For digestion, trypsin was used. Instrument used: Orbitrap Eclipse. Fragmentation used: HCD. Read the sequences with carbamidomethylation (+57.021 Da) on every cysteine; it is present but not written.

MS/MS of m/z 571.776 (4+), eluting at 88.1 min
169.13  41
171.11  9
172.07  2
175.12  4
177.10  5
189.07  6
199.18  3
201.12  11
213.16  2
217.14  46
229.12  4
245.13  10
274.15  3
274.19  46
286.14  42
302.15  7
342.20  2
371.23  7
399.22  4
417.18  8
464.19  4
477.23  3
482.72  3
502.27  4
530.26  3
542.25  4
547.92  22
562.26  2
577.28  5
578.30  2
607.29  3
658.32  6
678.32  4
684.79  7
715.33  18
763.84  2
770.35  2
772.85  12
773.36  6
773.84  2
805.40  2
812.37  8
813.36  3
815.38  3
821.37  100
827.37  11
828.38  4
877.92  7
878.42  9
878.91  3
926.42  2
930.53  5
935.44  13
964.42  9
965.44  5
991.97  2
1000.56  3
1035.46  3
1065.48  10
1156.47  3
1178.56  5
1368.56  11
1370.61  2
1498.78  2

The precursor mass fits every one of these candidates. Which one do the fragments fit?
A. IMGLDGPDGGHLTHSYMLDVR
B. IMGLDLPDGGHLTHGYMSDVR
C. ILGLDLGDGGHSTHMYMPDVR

The answer is B, IMGLDLPDGGHLTHGYMSDVR. Number of matched b and y ions: 8 for A, 20 for B and 2 for C.

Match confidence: high
Peak identities:
y1 +R 175.12
y2 +V 274.19
y5 +MSD 607.29
y6 +Y 770.35
y7 +G 827.37
y8 +H 964.42
y8^2+ 482.72
y9 +T 1065.48
y10 +L 1178.56
y13^2+ +GGH 715.33
y13^3+ 477.23
y14^2+ +D 772.85
y15^2+ +P 821.37
y15^3+ 547.92
y16^2+ +L 877.92
y17^2+ +D 935.44
y18^2+ +L 991.97
b2 +IM 245.13
b3 +G 302.15
b5 +LD 530.26
y12-NH3^2+ 678.32
y14-H2O^2+ 763.84
y15-H2O^2+ 812.37
y17-H2O^2+ 926.42
a2 217.14
a5 502.27
internal GL 171.11
internal MG 189.07
internal LD-CO 201.12
internal LD 229.12
internal GLD 286.14
internal LDL 342.20
internal GLDL 399.22
internal MGLD 417.18
internal PDGGH 464.19
internal PDGGHL 577.28
y16^2+ isotope 878.42